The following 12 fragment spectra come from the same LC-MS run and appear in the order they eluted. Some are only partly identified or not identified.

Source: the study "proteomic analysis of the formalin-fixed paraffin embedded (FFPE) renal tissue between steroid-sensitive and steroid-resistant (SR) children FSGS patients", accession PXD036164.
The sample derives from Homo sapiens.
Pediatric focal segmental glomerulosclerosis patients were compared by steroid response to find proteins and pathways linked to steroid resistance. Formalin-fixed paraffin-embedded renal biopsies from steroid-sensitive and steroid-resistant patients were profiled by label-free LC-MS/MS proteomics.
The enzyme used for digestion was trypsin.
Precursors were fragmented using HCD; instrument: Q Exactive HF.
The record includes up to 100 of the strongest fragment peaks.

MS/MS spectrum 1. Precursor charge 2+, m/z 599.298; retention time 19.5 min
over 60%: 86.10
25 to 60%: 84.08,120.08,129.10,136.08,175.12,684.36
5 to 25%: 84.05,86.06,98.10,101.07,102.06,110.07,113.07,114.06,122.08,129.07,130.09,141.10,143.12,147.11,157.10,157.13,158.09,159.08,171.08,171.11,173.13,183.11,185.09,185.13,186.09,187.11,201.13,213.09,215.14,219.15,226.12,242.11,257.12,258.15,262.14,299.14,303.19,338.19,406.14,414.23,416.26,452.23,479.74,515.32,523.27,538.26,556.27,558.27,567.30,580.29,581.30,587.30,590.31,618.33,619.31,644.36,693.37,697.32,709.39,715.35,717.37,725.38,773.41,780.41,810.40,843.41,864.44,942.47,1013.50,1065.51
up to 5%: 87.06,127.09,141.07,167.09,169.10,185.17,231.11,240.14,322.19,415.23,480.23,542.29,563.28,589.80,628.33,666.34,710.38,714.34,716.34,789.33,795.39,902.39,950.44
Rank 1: [Formyl]-GVGGSQPPDIDK [likely, 75%]; or anything else [long shot, 25%]
Observed mass: 1196.581 Da
Ions assigned: 86.10 imm(L/I), 129.10 y1-H2O, 84.08 imm(K-NH3), 684.36 y6, 84.05 imm(Q-NH3), 147.11 y1, 101.07 imm(Q), 242.11 b3, 130.09 y1-NH3, 185.09 b2, 299.14 b4, 587.30 y5, 262.14 y2, 538.26 int PPDID, 1013.50 y10, 666.34 y6-H2O, 795.39 y7-NH3

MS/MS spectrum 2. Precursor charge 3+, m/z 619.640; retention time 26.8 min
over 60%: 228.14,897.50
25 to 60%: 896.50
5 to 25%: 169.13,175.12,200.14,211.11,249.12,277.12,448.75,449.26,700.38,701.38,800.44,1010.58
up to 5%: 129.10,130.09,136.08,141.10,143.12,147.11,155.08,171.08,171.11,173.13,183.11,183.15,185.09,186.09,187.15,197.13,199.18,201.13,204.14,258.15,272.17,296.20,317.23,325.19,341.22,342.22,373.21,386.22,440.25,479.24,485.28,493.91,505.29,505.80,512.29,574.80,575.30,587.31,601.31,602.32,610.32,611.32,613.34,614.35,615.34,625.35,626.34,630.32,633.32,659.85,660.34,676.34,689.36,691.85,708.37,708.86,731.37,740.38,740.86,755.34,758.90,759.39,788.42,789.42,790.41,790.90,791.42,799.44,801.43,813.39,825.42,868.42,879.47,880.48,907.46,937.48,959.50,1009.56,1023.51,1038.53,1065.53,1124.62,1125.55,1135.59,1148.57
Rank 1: FETPGIM[Oxidation]QFTNEEK[Methyl]R [long shot, 30%]; or anything else [likely, 70%]
Observed mass: 1855.898 Da
Ions assigned: 249.12 a2, 277.12 b2, 175.12 y1, 740.38 y12++, 708.37 y12-CH4SO++, 493.91 y12+++, 691.85 y11++, 317.23 y2, 575.30 y4, 790.41 y6, 790.90 y13++, 937.48 y7, 758.90 y13-CH4SO++, 1065.53 y8, 1148.57 y9-CH4SO, 689.36 y5, 731.37 y12-H2O++

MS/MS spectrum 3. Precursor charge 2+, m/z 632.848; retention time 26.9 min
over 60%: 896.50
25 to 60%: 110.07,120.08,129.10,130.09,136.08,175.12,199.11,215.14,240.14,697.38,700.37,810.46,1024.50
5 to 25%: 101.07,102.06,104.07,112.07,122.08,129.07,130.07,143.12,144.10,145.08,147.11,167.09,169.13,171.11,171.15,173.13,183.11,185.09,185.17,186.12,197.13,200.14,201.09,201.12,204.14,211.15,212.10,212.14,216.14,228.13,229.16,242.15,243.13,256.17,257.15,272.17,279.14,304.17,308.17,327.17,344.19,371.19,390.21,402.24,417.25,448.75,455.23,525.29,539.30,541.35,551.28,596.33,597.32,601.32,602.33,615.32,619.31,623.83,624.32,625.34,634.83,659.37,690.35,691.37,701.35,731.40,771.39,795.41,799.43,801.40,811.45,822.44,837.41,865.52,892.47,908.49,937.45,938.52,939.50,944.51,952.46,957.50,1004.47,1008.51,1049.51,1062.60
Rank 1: [Formyl]-GLQQITGHGGLR [toss-up, 60%]; or anything else [toss-up, 40%]
Observed mass: 1263.681 Da
Ions assigned: 697.38 y7, 175.12 y1, 110.07 imm(H), 199.11 b2, 810.46 y8, 171.11 a2, 327.17 b3, 228.13 int GGL, 938.52 y9, 101.07 imm(Q), 596.33 y6, 402.24 y4, 624.32 precursor-NH3++, 525.29 y10-NH3++, 455.23 b4, 551.28 b5-NH3, 623.83 precursor-H2O++, 539.30 y5

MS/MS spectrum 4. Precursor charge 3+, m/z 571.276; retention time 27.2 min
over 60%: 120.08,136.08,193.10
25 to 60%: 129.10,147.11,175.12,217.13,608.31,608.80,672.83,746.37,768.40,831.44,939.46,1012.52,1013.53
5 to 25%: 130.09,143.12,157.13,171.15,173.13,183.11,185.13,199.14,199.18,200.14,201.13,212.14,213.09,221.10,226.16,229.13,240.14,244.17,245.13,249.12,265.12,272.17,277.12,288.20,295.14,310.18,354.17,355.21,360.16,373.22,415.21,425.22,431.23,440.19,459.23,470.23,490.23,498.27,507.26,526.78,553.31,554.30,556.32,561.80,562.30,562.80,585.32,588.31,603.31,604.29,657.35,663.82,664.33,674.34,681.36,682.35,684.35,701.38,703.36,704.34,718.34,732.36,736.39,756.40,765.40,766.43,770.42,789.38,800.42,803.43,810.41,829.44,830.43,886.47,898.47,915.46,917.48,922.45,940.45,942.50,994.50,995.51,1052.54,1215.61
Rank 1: GYFEYIEENK[Methyl]YSR [toss-up, 55%]; or GYFEYIEE[Methyl]NKYSR [long shot, 25%]; or anything else [long shot, 20%]
Observed mass: 1710.806 Da
Ions assigned (first sequence): 136.08 imm(Y), 120.08 imm(F), 193.10 a2, 608.31 y9++, 746.37 y11++, 939.46 y7, 672.83 y10++, 175.12 y1, 526.78 y8++, 663.82 y10-H2O++, 664.33 y5-NH3, 470.23 y7++, 221.10 b2, 681.36 y5, 810.41 y6, 245.13 y2-NH3, 1052.54 y8, 440.19 int YFE, 1215.61 y9, 507.26 int NK[Methyl]YS, 425.22 y3

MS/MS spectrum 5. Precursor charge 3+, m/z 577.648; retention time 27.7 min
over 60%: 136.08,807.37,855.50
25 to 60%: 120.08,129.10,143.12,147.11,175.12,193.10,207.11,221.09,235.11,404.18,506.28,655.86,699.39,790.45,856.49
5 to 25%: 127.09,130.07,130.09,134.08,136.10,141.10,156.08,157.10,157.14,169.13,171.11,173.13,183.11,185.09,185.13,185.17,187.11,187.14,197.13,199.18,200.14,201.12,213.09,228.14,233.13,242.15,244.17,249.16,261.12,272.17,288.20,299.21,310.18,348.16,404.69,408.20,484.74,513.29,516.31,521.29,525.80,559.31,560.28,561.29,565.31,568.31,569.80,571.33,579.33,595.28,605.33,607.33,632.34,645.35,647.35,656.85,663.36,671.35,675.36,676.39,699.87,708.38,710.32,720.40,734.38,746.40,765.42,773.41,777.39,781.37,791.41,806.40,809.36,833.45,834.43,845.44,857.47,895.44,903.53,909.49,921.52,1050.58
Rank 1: GYISPYFINTSK[Dimethyl]GQK [likely, 80%]; or anything else [long shot, 20%]
Observed mass: 1729.922 Da
Ions assigned: 136.08 imm(Y), 120.08 imm(F), 129.10 y1-H2O, 193.10 a2, 147.11 y1, 790.45 y7, 655.86 y11++, 699.39 y12++, 221.09 b2, 903.53 y8, 1050.58 y9, 130.09 y1-NH3, 607.33 y10++, 676.39 y6, 525.80 y9++, 773.41 y7-NH3, 348.16 int SPY, 647.35 y11-NH3++

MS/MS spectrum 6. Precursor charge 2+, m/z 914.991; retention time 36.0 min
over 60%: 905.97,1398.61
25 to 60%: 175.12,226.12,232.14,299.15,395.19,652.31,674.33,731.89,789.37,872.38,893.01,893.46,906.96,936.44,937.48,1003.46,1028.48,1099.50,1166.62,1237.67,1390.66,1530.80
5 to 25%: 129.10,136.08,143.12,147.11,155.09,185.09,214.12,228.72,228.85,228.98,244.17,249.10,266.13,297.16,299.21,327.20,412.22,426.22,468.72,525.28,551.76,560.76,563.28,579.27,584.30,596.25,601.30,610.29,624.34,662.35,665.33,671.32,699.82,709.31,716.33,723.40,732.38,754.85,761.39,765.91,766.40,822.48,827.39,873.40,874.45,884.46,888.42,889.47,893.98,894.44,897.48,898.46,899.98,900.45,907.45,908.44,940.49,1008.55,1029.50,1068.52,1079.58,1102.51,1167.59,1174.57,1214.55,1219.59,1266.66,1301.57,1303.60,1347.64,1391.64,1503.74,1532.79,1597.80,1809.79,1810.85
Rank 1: [Formyl]-NRPSSGSLIQVVTTEGR [long shot, 25%]; or anything else [likely, 75%]
Observed mass: 1827.967 Da
Ions assigned: 905.97 precursor-H2O++, 299.15 b2, 232.14 y2, 175.12 y1, 1530.80 y15, 1597.80 b15, 1266.66 b12, 889.47 y8, 662.35 y6, 563.28 y5, 940.49 b9, 765.91 y15++, 584.30 b11++, 827.39 b8

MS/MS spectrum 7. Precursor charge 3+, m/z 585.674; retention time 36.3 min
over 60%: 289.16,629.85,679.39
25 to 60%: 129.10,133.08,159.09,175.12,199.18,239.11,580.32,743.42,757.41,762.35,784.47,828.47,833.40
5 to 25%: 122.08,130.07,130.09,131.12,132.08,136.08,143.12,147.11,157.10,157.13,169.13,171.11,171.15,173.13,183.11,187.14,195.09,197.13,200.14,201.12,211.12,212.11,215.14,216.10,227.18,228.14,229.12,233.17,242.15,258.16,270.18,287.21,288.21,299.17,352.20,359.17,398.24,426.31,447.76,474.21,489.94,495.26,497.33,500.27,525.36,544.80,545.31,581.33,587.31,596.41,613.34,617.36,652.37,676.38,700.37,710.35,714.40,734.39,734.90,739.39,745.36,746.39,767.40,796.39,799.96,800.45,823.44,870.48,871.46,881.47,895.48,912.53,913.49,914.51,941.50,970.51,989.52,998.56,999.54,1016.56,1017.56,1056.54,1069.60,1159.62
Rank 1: VGLQVVAVK[Dimethyl]APGFGDNR [very likely, 90%]
Calculated mass: 1753.9839 Da | Bonds covered: 12 of 16 | Source protein: 60 kDa heat shock protein, mitochondrial (HSPD1, P10809) | Protein's organism: Homo sapiens | Observed mass: 1754.000 Da | Order taken from the database: P11-D15
Ions assigned: 629.85 y12++, 679.39 y13++, 289.16 y2, 743.42 y14++, 580.32 y11++, 762.35 y7, 828.47 y16++, 175.12 y1, 129.10 a2, 833.40 y8, 398.24 b4, 734.90 y14-NH3++, 270.18 b3, 989.52 y9, 800.45 y15++ isotope, 544.80 y10++, 157.10 b2, 495.26 y9++, 497.33 b10++, 1159.62 y11, 359.17 int PGFG, 799.96 y15++, 734.39 y14-H2O++

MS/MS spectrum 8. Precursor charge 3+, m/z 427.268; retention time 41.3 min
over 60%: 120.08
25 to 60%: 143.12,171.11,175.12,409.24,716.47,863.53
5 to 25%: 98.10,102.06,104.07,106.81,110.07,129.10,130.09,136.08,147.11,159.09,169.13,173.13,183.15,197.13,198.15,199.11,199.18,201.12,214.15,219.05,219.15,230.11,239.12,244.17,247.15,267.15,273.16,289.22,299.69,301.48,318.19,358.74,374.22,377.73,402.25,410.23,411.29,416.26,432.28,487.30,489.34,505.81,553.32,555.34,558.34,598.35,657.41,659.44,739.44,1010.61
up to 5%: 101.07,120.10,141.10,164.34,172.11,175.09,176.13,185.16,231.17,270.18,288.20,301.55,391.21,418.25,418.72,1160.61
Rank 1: VAVFFGGLSIK[Methyl]K [very likely, 85%]; or anything else [long shot, 15%]
Calculated mass: 1278.7700 Da | Bonds covered: 7 of 11 | Source protein: Spliceosome RNA helicase DDX39B (DDX39B, Q13838) | Protein's organism: Homo sapiens | Observed mass: 1278.782 Da | Order taken from the database: V1-A2, G7-L8, S9-K11
Ions assigned: 120.08 imm(F), 143.12 a2, 716.47 y7, 171.11 b2, 863.53 y8, 558.34 b11-H2O++, 489.34 y4, 432.28 y8++, 129.10 y1-H2O, 147.11 y1, 1010.61 y9, 247.15 int VF, 505.81 y9++, 659.44 y6, 358.74 y7++, 555.34 y10++, 173.13 int LS-CO, 201.12 int LS, 130.09 y1-NH3, 270.18 b3

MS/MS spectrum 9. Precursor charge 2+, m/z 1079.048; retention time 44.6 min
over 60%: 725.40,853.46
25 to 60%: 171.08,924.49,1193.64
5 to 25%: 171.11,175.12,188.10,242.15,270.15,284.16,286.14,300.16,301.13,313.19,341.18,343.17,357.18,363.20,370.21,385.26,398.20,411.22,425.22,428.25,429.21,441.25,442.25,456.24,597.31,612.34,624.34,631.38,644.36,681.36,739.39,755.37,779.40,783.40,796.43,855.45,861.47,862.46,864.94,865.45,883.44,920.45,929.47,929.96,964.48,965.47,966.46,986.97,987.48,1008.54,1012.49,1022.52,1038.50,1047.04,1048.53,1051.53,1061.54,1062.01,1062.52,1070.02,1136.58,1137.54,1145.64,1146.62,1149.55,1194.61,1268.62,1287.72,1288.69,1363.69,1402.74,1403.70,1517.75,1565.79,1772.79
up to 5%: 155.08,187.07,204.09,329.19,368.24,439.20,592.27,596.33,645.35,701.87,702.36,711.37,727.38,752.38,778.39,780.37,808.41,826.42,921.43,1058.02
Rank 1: ALDEYYDK[Methyl]HFTEFVPLR [very likely, 90%]
Calculated mass: 2156.0579 Da | Bonds covered: 11 of 16 | Source protein: V-type proton ATPase catalytic subunit A (ATP6V1A, P38606) | Protein's organism: Homo sapiens | Observed mass: 2156.081 Da | Order taken from the database: A1-L2, K8-H9, T11-E12, F13-V14, P15-L16
Ions assigned: 175.12 y1, 929.47 y14++, 1008.54 y8, 385.26 y3, 1070.02 precursor-H2O++, 644.36 y10++, 1287.72 y10, 631.38 y5, 861.47 y7, 1402.74 y11, 987.48 y15++ isotope, 1565.79 y12, 864.94 y13++, 1772.79 b14, 920.45 y14-H2O++, 783.40 y12++, 986.97 y15++, 300.16 b3, 368.24 y3-NH3, 701.87 y11++, 592.27 b5

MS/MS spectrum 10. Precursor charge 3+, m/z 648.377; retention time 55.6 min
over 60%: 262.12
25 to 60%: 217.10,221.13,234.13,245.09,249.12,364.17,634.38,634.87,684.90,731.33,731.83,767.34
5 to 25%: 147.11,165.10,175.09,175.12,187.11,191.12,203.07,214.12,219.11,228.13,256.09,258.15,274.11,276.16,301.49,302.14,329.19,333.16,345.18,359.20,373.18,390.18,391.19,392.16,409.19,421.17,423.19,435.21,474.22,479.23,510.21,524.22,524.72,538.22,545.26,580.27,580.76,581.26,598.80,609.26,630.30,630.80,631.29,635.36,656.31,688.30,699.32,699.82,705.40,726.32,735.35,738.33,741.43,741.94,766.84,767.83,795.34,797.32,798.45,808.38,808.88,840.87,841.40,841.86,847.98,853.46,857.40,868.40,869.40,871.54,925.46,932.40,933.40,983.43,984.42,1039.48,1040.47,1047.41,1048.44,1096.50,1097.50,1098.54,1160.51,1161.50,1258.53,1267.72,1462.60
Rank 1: TFVNITPAEVGVLVGK[Dimethyl]DR [long shot, 35%]; or anything else [likely, 65%]
Observed mass: 1942.109 Da
Ions assigned: 221.13 a2, 634.38 y12++, 249.12 b2, 684.90 y13++, 1267.72 y12, 798.45 y15++, 175.12 y1, 847.98 y16++, 871.54 y8, 741.43 y14++

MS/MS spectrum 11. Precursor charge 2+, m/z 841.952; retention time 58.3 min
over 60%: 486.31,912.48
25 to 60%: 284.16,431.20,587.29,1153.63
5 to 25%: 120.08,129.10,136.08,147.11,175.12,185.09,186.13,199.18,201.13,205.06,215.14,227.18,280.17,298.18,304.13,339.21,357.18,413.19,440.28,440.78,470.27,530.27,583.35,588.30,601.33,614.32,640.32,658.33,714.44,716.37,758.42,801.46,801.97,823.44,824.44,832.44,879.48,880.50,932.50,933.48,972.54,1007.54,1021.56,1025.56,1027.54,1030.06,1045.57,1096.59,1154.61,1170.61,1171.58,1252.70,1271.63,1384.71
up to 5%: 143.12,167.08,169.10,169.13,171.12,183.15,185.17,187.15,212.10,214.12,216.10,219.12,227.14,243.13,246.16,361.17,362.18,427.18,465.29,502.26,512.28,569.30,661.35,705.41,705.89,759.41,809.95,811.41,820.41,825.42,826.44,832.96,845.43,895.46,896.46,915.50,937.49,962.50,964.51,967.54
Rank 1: [Formyl]-VVGM[Oxidation]VGALPVDDPTLR [very likely, 90%]
Calculated mass: 1681.8709 Da | Bonds covered: 11 of 15 | Source protein: N-acetyltransferase 8 (NAT8, Q9UHE5) | Protein's organism: Homo sapiens | Observed mass: 1681.889 Da | Order taken from the database: V1-V2, P9-V10, P13-L15
Ions assigned: 912.48 y8, 486.31 y4, 431.20 b4, 284.16 b3, 1153.63 y11, 587.29 b6, 1025.56 y9, 530.27 b5, 601.33 y5, 175.12 y1, 658.33 b7, 205.06 int GM[Oxidation], 1252.70 y12, 304.13 int VGM[Oxidation], 413.19 b4-H2O, 339.21 int GALP, 215.14 int TL, 640.32 b7-H2O, 809.95 precursor-CH4SO++, 187.15 int TL-CO, 227.14 b2, 967.54 b10, 427.18 int PVDD, 895.46 y8-NH3

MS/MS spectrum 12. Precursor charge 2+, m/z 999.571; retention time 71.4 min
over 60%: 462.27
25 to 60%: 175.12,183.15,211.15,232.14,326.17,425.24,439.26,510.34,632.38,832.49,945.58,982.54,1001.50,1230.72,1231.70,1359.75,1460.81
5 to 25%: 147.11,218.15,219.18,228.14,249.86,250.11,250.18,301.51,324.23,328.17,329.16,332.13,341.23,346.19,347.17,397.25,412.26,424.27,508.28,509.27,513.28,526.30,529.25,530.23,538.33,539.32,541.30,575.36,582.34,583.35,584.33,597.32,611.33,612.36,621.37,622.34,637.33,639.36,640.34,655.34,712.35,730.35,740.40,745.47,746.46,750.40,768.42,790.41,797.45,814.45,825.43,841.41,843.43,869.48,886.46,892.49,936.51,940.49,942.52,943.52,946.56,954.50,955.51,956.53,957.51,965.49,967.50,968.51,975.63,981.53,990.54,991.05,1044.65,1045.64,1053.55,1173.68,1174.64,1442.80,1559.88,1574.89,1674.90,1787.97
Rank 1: no confident match
Observed mass: 1997.127 Da